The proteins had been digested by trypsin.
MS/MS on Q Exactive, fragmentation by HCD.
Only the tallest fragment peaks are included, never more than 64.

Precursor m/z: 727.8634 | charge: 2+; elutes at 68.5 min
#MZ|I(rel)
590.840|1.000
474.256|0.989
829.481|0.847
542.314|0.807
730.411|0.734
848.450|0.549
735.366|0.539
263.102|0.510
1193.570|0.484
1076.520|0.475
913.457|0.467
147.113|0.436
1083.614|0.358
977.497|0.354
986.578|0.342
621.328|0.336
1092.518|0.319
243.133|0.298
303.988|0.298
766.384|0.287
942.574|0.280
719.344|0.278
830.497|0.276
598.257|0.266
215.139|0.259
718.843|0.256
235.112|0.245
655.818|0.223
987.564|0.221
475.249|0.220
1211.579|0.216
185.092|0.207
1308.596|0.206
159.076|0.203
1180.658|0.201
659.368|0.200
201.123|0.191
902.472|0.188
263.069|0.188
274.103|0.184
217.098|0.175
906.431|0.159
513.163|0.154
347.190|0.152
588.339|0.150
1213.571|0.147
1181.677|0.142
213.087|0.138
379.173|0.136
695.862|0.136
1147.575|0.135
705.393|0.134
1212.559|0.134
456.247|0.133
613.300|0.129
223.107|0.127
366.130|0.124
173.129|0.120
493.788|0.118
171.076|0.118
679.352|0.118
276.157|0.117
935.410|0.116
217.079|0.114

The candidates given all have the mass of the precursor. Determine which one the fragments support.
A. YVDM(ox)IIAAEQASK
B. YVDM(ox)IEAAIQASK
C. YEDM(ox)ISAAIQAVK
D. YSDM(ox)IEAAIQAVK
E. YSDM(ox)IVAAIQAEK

E, sequence YSDM(ox)IVAAIQAEK. Tally of matched b and y ions: 2 for A, 2 for B, 2 for C, 6 for D and 12 for E.

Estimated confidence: almost certain, 99%
Interpreted peaks: 147.113 = y1; 223.107 = a2; 276.157 = y2; 347.190 = y3; 366.130 = b3; 475.249 = y4; 513.163 = b4; 588.339 = y5; 659.368 = y6; 695.862 = parent-CH4SO²⁺; 719.344 = parent-NH3²⁺; 730.411 = y7; 829.481 = y8; 942.574 = y9; 1308.596 = b12
Likely also present: FDTDELNFPTEK, 2+, precursor 728.34. Ions: 263.102 = b2; 474.256 = y4; 621.328 = y5; 735.366 = y6; 848.450 = y7; 977.497 = y8; 1092.518 = y9; 1193.570 = y10